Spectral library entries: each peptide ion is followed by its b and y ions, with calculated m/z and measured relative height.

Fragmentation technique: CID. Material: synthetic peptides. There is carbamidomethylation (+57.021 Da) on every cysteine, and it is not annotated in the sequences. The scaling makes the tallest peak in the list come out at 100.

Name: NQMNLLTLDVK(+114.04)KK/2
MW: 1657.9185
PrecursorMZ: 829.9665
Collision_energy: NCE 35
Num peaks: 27
243.109 14 b2
275.208 11 y2
374.149 10 b3
422.766 1 y6++
488.192 13 b4
517.346 26 y3
586.374 4 y9++
601.276 29 b5
616.414 63 y4
643.396 5 y10++
692.866 5 b11++
708.916 39 y11++
714.360 19 b6
731.441 49 y5
756.914 11 b12++
772.945 39 y12++
844.525 32 y6
928.492 5 b8
945.573 100 y7
1043.519 8 b9
1058.657 67 y8
1142.587 5 b10
1171.741 17 y9
1285.784 24 y10
1384.725 13 b11
1416.824 15 y11
1512.820 6 b12

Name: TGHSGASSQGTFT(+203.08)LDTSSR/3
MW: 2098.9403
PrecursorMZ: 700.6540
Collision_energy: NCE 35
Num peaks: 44
225.619 7 y4++
256.117 3 b6++
262.151 8 y2
283.132 2 y5++
296.135 5 b3
299.633 3 b7++
339.674 8 y6++
343.149 3 b8++
349.183 16 y3
383.167 7 b4
407.178 4 b9++
435.689 4 b10++
440.189 12 b5
450.231 36 y4
486.212 43 b11++
491.738 7 y7++
511.226 18 b6
559.747 34 b12++
565.258 100 y5
598.258 89 b7
615.796 22 y9++
644.307 22 y10++
678.342 91 y6
685.290 20 b8
708.336 4 y11++
751.852 1 y12++
768.352 26 b14++
795.368 9 y13++
813.349 21 b9
825.866 39 b15++
830.887 9 y14++
870.370 52 b10
876.390 21 b16++
902.913 19 y16++
919.906 7 b17++
963.422 8 b18++
971.418 34 b11
982.469 4 y7
999.954 7 y18++
1118.486 24 b12
1129.537 1 y8
1230.585 2 y9
1415.665 7 y11
1535.697 2 b14

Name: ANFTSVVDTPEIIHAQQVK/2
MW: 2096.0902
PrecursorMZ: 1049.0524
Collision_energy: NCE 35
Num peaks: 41
333.156 1 b3
374.240 1 y3
434.203 3 b4
502.298 4 y4
521.235 2 b5
573.336 9 y5
581.833 1 y10++
620.304 7 b6
632.356 2 y11++
689.870 2 y12++
710.394 28 y6
719.372 5 b7
739.404 4 y13++
788.938 4 y14++
798.407 1 b15++
823.478 20 y7
832.454 5 y15++
834.399 9 b8
882.978 11 y16++
926.465 3 b17++
935.447 15 b9
936.562 13 y8
956.512 10 y17++
976.000 5 b18++
1013.534 2 y18++
1032.500 3 b10
1065.605 2 y9
1161.542 2 b11
1162.658 100 y10
1263.706 67 y11
1274.626 5 b12
1378.733 67 y12
1387.710 5 b13
1477.801 56 y13
1524.769 9 b14
1576.869 8 y14
1595.806 7 b15
1663.901 5 y15
1723.865 4 b16
1851.924 2 b17
1950.992 1 b18

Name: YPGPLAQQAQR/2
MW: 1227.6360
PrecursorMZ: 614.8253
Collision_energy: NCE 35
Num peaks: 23
175.119 3 y1
261.123 5 b2
303.178 5 y2
318.145 17 b3
351.188 1 y6++
374.215 10 y3
415.198 3 b4
456.257 23 y8++
484.767 42 y9++
502.273 12 y4
528.282 7 b5
533.294 100 y10++
599.319 14 b6
630.332 27 y5
701.369 30 y6
727.377 5 b7
814.453 14 y7
855.436 2 b8
911.506 19 y8
926.473 3 b9
968.527 42 y9
1054.532 6 b10
1065.580 3 y10

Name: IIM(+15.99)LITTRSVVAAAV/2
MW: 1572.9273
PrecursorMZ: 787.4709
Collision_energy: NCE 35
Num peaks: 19
260.160 1 y3
331.198 4 y4
430.266 4 y5
572.842 2 b10++
600.379 3 b5
616.366 1 y7
622.376 8 b11++
657.894 40 b12++
674.387 1 y13++
693.413 99 b13++
728.931 100 b14++
730.929 2 y14++
958.575 3 b8
974.563 1 y10
1045.607 2 b9
1144.676 12 b10
1243.744 16 b11
1314.781 9 b12
1385.818 1 b13

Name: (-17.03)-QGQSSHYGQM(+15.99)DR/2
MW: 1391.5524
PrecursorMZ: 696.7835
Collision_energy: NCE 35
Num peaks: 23
290.146 4 y2
297.119 20 b3
384.151 3 b4
437.181 9 y3
461.695 22 y7++
471.183 1 b5
505.211 12 y8++
548.727 12 y9++
565.240 8 y4
608.242 59 b6
609.728 13 b11++
612.757 1 y10++
622.261 100 y5
641.267 2 y11++
771.306 59 b7
785.325 87 y6
828.327 11 b8
922.384 35 y7
956.386 17 b9
1009.416 9 y8
1096.448 3 y9
1103.421 5 b10
1218.448 21 b11

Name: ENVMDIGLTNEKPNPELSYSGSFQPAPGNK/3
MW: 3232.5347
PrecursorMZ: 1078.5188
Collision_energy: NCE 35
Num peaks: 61
343.161 3 b3
415.230 47 y4
473.243 4 y9++
474.202 4 b4
486.267 3 y5
501.754 3 y10++
545.270 4 y11++
583.320 67 y6
589.229 5 b5
626.801 4 y12++
670.318 3 y13++
672.827 3 b12++
702.313 16 b6
711.378 13 y7
726.859 2 y14++
759.334 9 b7
778.375 3 b14++
791.381 3 y15++
826.901 6 b15++
839.907 13 y16++
858.447 18 y8
872.418 18 b8
891.422 18 b16++
945.479 42 y9
947.964 13 b17++
973.466 17 b9
991.480 16 b18++
1002.500 49 y10
1009.503 33 y19++
1087.509 3 b10
1089.532 31 y11
1116.528 8 b20++
1131.045 9 y21++
1145.039 5 b21++
1181.569 57 y22++
1188.555 3 b22++
1216.551 11 b11
1238.111 6 y23++
1252.596 24 y12
1262.089 6 b23++
1266.622 100 y24++
1323.164 34 y25++
1326.118 66 b24++
1339.628 29 y13
1344.646 11 b12
1374.645 2 b25++
1380.677 33 y26++
1410.163 57 b26++
1441.699 2 b13
1446.198 21 y27++
1452.712 10 y14
1458.690 4 b27++
1487.200 12 b28++
1495.732 7 y28++
1544.222 4 b29++
1552.753 2 y29++
1555.742 9 b14
1678.807 2 y16
1781.837 2 b16
1889.903 1 y18
1894.922 2 b17

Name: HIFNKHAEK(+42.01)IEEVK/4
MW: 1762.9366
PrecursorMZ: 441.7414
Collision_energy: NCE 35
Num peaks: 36
126.079 1 b2++
147.113 8 y1
246.181 55 y2
251.150 8 b2
252.637 1 y4++
256.634 2 b4++
309.179 5 y5++
326.503 6 b8+++
375.224 12 y3
383.205 95 b9+++
389.211 4 b6++
394.232 6 y6++
398.219 2 b3
418.235 3 y10+++
420.900 42 b10+++
424.730 15 b7++
458.753 5 y7++
463.914 34 b11+++
489.251 17 b8++
494.271 4 y8++
504.266 86 y4
505.272 25 y12+++
506.928 100 b12+++
512.262 2 b4
539.951 4 b13+++
542.966 8 y13+++
562.801 5 y9++
574.304 56 b9++
617.350 33 y5
626.848 1 y10++
630.846 26 b10++
640.357 3 b5
683.870 1 y11++
695.367 16 b11++
759.889 20 b12++
787.456 3 y6

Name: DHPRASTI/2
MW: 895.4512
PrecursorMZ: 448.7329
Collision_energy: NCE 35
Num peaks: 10
233.150 3 y2
253.093 71 b2
253.627 8 b4++
350.146 1 b3
383.186 12 b7++
391.219 28 y4
547.320 1 y5
644.373 100 y6
664.316 2 b6
765.364 2 b7

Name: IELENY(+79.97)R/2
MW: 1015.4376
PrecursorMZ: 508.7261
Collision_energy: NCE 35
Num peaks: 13
175.119 2 y1
243.134 41 b2
356.218 9 b3
387.663 17 y5++
418.149 4 y2
452.184 9 y6++
485.261 7 b4
532.192 15 y3
599.304 2 b5
661.234 15 y4
774.318 100 y5
842.333 1 b6
903.361 8 y6

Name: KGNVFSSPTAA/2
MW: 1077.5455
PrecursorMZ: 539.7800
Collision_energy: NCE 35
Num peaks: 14
161.092 5 y2
359.193 27 y4
360.687 5 b7++
399.235 22 b4
446.225 12 y5
459.738 8 b9++
495.256 100 b10++
546.303 10 b5
633.336 18 b6
680.325 20 y7
720.367 32 b7
893.436 25 y9
918.468 35 b9
989.505 5 b10

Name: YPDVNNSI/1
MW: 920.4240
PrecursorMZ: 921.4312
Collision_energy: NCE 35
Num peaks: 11
261.123 2 b2
333.177 4 y3
376.150 32 b3
447.220 63 y4
475.219 66 b4
546.288 17 y5
589.262 59 b5
661.315 4 y6
703.305 100 b6
758.368 50 y7
790.337 67 b7